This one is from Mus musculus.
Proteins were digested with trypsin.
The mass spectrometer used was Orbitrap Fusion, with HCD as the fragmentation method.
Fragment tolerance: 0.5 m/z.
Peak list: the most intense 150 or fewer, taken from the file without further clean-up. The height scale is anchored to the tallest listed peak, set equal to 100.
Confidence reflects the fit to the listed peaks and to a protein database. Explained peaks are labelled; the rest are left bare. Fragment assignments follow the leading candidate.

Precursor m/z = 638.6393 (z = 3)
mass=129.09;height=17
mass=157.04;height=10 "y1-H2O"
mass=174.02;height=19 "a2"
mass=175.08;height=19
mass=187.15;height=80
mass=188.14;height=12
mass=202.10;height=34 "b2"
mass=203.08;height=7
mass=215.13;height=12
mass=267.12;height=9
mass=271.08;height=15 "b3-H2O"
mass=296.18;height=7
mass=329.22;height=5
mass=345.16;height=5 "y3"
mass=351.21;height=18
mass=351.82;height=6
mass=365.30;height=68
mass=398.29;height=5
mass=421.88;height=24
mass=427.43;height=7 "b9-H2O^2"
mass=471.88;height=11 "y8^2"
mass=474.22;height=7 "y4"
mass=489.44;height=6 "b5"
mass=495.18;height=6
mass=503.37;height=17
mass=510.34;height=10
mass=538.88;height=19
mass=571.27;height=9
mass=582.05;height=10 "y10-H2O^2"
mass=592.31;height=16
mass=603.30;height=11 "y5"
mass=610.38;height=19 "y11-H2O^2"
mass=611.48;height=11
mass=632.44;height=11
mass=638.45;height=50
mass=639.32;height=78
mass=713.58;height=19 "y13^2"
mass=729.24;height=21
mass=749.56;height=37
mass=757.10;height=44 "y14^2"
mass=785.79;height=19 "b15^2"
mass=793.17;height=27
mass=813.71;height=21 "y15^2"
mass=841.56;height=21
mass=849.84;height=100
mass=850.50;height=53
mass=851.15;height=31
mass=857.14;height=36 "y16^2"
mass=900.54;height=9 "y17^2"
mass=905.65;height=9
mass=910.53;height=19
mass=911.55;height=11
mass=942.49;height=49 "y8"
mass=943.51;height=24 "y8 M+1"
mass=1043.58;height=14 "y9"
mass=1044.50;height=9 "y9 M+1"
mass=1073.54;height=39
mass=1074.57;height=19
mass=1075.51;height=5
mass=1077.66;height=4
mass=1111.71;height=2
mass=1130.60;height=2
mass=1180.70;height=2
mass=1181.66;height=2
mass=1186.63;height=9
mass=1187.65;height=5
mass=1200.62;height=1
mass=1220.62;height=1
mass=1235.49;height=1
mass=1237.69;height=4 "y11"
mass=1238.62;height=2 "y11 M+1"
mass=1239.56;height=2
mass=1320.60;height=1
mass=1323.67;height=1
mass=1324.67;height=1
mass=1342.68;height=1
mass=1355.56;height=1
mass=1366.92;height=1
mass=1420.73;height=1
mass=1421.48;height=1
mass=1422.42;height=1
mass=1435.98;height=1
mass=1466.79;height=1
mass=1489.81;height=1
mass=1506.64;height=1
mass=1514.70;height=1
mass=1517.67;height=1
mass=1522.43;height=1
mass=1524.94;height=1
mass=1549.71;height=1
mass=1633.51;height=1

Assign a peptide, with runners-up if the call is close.
NSSLSGMGHTPELEEAVR (confidence 0.99)